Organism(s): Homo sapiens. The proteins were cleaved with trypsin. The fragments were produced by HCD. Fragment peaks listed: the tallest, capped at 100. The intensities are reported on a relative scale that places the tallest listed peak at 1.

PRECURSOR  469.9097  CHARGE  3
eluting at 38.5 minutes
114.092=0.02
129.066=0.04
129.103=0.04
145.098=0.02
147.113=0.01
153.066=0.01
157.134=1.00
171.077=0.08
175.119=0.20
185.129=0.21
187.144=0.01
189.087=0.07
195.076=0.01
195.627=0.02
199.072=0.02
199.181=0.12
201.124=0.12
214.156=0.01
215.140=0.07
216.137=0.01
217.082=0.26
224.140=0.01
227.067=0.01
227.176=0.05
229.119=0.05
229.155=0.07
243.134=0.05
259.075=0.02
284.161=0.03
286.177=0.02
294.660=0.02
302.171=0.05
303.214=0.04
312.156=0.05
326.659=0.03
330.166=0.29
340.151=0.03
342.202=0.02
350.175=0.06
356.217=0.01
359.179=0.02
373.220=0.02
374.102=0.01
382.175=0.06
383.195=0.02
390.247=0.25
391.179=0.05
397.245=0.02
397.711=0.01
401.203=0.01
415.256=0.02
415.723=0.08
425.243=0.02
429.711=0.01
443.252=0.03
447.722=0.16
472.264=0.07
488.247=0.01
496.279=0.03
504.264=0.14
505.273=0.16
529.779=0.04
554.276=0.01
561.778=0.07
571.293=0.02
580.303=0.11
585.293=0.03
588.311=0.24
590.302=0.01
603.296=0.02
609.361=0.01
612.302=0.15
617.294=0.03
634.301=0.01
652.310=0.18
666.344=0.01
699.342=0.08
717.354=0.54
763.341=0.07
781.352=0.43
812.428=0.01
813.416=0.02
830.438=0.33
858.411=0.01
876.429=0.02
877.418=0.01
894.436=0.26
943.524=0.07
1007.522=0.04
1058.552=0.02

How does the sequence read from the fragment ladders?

At charge 3+, a precursor m/z of 469.9097 gives a neutral mass of 1406.707 Da.

y ladder from the C-terminus, baseline water + proton = 19.018:
y1 175.119: +156.101 = R
y2 303.214: +128.095 = K
y3 390.247: +87.033 = S
y4 505.273: +115.026 = D
y5 652.310: +147.037 = M(+15.99)
y6 781.352: +129.042 = E
y7 894.436: +113.084 = L/I
y8 1007.522: +113.086 = L/I
Whole peptide (MH+) minus the last y ion: 400.19 = an unresolved gap

b series | from N-terminus | start H+ (1.007):
b2 185.129: +184.122 = possibly A + L/I
b3 286.177: +101.048 = T
b4 401.203: +115.026 = D

The steps fix <gap 184.122>TDLLEM(ox)DSKR, where a mass stands for residues that they leave open. Read L as L or I.

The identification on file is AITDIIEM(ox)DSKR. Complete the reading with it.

- AI: calculated 184.121, observed 184.122
Calculated mass 1406.708 Da; observed 1406.707 Da.

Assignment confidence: confident, 99%
Identified fragments: y1+ 175.119; y2+ 303.214; y3+ 390.247; y3++ 195.627; y4+ 505.273; y5+ 652.310; y5++ 326.659; y6+ 781.352; y6++ 391.179; y7+ 894.436; y7++ 447.722; y8+ 1007.522; y8++ 504.264; y9++ 561.778; y10++ 612.302; b2+ 185.129; b3+ 286.177; b4+ 401.203; y3-NH3+ 373.220; y4-NH3+ 488.247; y5-CH4SO+ 588.311; y5-H2O+ 634.301; y5-CH4SO++ 294.660; y6-CH4SO+ 717.354; y6-H2O+ 763.341; y6-CH4SO++ 359.179; y6-H2O++ 382.175; y7-CH4SO+ 830.438; y7-H2O+ 876.429; y7-NH3+ 877.418; y7-CH4SO++ 415.723; y8-CH4SO+ 943.524; y8-CH4SO++ 472.264; y9-CH4SO+ 1058.552; y9-CH4SO++ 529.779; y10-CH4SO++ 580.303; y10-H2O++ 603.296; b4-H2O+ 383.195; b5-H2O+ 496.279; b6-H2O+ 609.361; a2+ 157.134; int. IT-CO 187.144; int. TD-CO 189.087; int. TD-H2O 199.072; int. II-CO 199.181; int. DI-CO 201.124; int. IT 215.140; int. TD 217.082; int. II 227.176; int. DI 229.119; int. IE 243.134; int. ITD-H2O 312.156; int. ITD 330.166; int. DII 342.202; int. IIE 356.217; int. ITDI 443.252